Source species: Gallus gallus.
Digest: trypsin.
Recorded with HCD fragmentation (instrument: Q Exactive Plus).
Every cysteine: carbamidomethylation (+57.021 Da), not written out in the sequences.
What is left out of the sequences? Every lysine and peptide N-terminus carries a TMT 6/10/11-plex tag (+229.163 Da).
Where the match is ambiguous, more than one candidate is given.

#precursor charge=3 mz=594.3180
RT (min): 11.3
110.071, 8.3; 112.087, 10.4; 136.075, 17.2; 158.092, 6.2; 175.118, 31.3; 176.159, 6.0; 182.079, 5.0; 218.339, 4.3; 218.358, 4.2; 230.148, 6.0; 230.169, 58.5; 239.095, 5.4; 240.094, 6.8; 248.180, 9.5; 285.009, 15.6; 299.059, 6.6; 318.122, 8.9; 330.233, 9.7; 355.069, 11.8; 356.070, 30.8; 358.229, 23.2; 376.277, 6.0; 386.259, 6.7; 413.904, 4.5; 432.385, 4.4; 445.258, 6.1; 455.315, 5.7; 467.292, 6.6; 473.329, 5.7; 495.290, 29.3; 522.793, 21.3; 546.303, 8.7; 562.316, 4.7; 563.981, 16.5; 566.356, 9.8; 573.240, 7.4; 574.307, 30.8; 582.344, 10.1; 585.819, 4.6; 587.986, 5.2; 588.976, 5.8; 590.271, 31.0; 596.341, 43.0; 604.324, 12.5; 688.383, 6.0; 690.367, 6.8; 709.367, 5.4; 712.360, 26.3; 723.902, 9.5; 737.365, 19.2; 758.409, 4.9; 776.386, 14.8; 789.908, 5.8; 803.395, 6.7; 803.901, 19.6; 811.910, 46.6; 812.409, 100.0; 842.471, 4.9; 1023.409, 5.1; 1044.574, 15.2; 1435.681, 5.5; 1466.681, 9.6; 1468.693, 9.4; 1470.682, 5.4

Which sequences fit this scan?
QSEYPKPSACR [almost certain, 99%]

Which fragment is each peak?
230.17,cleaved tag
596.34,b6++
175.12,y1
590.27,y5
574.31,b3
712.36,y10++
358.23,b1
522.79,y7++
737.37,b4
136.08,Imm-Y
1044.57,y7
604.32,y8++
112.09,Imm-R-NH3
330.23,a1
723.90,b9++
318.12,y2-NH3
546.30,a3
573.24,y5-NH3
158.09,y1-NH3
445.26,b2
688.38,b8++
709.37,a4

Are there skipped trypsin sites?
No missed cleavages.

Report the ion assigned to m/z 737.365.
The signal at m/z 737.365 is annotated b4: the first 4 residues (QSEY), charge 1+.